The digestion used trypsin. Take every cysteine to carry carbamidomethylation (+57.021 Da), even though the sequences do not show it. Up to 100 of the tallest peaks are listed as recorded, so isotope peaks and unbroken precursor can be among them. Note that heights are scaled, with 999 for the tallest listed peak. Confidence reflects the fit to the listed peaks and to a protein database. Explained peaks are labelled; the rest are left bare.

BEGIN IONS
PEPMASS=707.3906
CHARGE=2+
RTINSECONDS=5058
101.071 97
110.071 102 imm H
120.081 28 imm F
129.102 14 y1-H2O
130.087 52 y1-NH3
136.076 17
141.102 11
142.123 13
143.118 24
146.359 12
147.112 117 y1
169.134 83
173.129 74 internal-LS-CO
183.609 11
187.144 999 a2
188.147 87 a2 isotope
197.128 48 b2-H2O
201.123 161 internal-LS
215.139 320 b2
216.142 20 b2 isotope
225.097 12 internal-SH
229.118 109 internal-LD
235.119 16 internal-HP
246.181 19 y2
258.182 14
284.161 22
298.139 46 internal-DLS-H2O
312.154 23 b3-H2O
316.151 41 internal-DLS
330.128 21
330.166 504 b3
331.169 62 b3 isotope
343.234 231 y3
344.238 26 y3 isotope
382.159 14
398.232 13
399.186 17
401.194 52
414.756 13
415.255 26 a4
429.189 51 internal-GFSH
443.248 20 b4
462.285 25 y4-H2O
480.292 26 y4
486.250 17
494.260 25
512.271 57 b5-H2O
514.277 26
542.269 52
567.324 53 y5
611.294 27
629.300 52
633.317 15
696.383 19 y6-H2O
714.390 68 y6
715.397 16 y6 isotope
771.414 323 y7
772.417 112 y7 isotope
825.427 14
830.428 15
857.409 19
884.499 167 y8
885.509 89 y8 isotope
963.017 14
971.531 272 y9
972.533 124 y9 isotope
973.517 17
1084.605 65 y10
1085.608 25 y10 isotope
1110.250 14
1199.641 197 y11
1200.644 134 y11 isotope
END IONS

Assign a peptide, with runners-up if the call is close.
TLDLSLGFSHPVK
Reliability: confident, 99%

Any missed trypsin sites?
It has none.

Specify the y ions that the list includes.
y1, y2, y3, y4, y5, y6, y7, y8, y9, y10 and y11.